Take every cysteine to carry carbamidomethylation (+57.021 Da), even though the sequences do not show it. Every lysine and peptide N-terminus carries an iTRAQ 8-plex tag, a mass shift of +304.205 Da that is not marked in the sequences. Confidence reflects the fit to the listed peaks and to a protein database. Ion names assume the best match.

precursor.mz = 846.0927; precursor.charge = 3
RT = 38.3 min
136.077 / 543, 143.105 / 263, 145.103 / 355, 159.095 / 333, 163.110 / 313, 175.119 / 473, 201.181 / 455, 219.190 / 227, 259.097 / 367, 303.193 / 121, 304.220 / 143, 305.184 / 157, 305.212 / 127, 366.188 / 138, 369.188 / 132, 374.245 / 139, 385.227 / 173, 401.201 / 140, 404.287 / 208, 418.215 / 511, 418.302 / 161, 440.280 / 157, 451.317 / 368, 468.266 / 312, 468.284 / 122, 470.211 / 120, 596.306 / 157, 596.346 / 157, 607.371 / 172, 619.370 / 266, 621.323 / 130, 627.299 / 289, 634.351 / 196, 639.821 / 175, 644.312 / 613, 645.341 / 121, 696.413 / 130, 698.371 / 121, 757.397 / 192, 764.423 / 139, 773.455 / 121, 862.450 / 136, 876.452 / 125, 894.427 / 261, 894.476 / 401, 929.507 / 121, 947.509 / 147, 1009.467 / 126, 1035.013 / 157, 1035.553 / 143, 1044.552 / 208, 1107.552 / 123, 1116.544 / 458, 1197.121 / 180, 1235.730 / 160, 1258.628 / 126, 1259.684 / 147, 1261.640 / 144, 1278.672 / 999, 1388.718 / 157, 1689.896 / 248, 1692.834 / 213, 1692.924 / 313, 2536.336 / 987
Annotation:
y1	175.119
y3	418.215
y5	644.312
y6	757.397
y7	894.476
y8	1009.467
y10	1278.672
y10 2+	639.821
y17 2+	1035.013
b1	468.284
b2	596.346
b6	1044.552
b8	1258.628
b10 2+	764.423
y3-NH3	401.201
y5-NH3	627.299
y7-H2O	876.452
y10-NH3	1261.640
a1	440.280
prec	2536.336
imm(Y)	136.077
imm(W)	159.095
cleaved tag	305.212
Ranked matches: {"YQVSYVVDLRDHLPEWGR": "99%"}
Formula: C109[13C]7H174N31[15N]O32; Cleavages seen: 10 of 17; Source protein: Legume lectin domain-containing protein (Ahy_A09g041438, A0A445BCR7); Location: 224-241; Organism: Arachis hypogaea; Observed mass: 2535.256 Da

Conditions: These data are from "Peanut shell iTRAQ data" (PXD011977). The sample material stems from Arachis hypogaea. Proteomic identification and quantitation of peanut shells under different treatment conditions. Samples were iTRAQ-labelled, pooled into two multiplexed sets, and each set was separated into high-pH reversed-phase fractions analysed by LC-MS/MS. Recorded for this sample: run type: fraction series; material: shell; extract: high-pH reversed-phase peptide fraction; itraq channels: mixed treatment conditions. Protein cleavage by trypsin. Data were collected on TripleTOF 5600.